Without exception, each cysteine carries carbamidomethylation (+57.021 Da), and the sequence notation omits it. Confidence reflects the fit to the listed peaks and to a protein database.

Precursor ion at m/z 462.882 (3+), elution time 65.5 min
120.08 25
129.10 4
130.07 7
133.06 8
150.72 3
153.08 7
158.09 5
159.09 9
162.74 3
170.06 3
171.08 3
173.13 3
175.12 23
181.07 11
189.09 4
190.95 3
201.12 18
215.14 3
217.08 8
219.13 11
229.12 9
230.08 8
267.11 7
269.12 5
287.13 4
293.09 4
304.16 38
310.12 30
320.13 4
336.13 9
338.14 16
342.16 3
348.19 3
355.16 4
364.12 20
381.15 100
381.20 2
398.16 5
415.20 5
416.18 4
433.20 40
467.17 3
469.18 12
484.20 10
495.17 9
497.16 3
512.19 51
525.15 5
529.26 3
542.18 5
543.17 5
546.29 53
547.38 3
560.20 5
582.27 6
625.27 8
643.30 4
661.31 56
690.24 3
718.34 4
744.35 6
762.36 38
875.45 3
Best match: [+43.0058]-HEAMITDLEER [probable, 90%]
Modified residues: carbamylation on the N-terminus
Formula: C56H91N17O22S
Monoisotopic mass: 1385.6245 Da
Share of listed intensity explained: 70%
Protein: Myosin-9 (MYH9, P35579)
Location: 1025-1035
Species: Homo sapiens
Observed mass: 1385.624 Da
Order taken from the database: none
What each peak is:
mz,ion
381.15,b3
661.31,y5
546.29,y4
512.19,b4
433.20,y3
304.16,y2
762.36,y6
310.12,b2
175.12,y1
201.12,DL-CO internal
181.07,b1
484.20,a4
229.12,DL internal
625.27,b5
217.08,TD internal
153.08,a1
744.35,y6-H2O
415.20,y3-H2O
158.09,y1-NH3
287.13,y2-NH3
643.30,y5-H2O
416.18,y3-NH3
189.09,TD-CO internal
875.45,y7
529.26,y4-NH3
215.14,IT internal

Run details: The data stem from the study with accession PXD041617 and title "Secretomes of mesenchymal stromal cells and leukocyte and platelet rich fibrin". Taxonomy: Homo sapiens. Experimental condition: material: L-PRF conditioned medium; extract: conditioned medium, 3 kDa ultrafiltration. Digestion was done with trypsin. Run on LTQ Orbitrap Elite, fragmented with HCD.